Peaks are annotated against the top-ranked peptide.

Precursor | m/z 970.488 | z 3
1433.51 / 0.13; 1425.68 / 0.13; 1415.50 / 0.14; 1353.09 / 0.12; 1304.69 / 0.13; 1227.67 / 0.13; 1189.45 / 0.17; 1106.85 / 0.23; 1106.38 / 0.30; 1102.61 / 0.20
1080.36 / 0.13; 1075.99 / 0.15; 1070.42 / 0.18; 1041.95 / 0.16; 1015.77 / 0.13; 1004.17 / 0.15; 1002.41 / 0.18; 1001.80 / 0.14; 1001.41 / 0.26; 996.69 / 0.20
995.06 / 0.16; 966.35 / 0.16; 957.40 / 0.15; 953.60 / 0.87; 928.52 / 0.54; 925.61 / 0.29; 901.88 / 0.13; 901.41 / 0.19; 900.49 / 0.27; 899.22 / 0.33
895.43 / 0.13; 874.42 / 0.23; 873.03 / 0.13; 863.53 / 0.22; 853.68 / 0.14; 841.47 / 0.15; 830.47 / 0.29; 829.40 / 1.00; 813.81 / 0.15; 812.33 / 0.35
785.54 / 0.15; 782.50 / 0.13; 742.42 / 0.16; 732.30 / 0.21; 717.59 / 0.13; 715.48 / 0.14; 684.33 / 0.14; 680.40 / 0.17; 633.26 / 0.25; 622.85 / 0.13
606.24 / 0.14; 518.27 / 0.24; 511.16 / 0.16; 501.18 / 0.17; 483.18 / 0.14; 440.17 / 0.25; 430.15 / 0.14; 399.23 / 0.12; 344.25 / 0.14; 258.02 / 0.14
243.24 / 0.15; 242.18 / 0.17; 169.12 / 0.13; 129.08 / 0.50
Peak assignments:
518.27: y4+
633.26: y5+ +D
732.30: y6+ +V
829.40: y7+ +P
900.49: y8+ +A
1001.41: y9+ +T
1102.61: y10+ +T
1189.45: y11+ +S
1304.69: y12+ +D
1433.51: y13+ +E
717.59: y13++
1106.38: y21++
242.18: b2+ +IK
785.54: b7+
129.08: y1-H2O+
812.33: y7-NH3+
680.40: b6-H2O+
895.43: b17-H2O++
996.69: b19-H2O++
830.47: y7+ isotope
901.41: y8+ isotope
Best candidate: IKIETLSTDSSSLTEDSTTAPVDKNEK (near certain)
PTMs: none; Elemental formula: C121H205N31O51; Cleavages seen: 13 of 26; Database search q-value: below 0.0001; Stretches of unproven order: I1-K2, I3-L6, T8-T14, K24-K27

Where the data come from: The biological material was derived from Trichodesmium erythraeum IMS101. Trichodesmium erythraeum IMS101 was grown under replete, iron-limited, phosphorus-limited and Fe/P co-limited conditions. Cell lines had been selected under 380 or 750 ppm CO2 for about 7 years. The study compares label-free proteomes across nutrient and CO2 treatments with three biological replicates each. Sample details: strain: IMS101. Protein cleavage by trypsin. The instrument was Orbitrap Fusion. Fragment masses are of low resolution, good to about 0.5 m/z.